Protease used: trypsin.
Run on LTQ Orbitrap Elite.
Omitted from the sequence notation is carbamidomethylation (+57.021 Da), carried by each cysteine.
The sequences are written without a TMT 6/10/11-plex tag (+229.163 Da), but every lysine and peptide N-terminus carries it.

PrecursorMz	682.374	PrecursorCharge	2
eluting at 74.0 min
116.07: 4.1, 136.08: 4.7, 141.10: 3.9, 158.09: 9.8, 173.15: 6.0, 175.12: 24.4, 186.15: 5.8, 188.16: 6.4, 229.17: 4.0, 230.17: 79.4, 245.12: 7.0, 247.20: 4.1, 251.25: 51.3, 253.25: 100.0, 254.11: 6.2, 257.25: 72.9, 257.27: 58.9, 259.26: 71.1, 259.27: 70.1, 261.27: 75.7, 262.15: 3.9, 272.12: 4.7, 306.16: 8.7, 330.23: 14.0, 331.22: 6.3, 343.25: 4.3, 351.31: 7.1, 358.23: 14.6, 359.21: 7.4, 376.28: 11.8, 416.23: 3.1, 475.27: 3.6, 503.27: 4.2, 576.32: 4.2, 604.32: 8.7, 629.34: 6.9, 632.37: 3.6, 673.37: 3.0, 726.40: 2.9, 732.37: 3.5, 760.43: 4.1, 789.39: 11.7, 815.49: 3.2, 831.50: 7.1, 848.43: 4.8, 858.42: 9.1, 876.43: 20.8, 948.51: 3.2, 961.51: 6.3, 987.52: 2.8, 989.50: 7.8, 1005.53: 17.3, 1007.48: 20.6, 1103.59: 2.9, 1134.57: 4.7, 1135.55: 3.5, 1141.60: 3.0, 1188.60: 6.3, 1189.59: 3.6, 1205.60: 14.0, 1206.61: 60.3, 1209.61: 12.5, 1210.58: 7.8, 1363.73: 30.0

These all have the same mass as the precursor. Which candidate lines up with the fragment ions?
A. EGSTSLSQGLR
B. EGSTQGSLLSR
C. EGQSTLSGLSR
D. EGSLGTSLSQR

Answer: B, EGSTQGSLLSR.

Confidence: very high, 99%
Peak assignments:
m/z 230.17: cleaved tag
m/z 1363.73: precursor
m/z 175.12: y1
m/z 876.43: b7
m/z 1005.53: y10
m/z 789.39: b6
m/z 158.09: y1-NH3
m/z 858.42: b7-H2O
m/z 604.32: b4
m/z 359.21: b1
m/z 245.12: y2-NH3
m/z 331.22: a1
m/z 848.43: a7
m/z 576.32: a4
m/z 503.27: b3
m/z 760.43: y7
m/z 262.15: y2
m/z 632.37: y6
m/z 475.27: a3
m/z 732.37: b5
m/z 948.51: y9
m/z 416.23: b2
m/z 673.37: precursor-H2O++
m/z 987.52: y10-H2O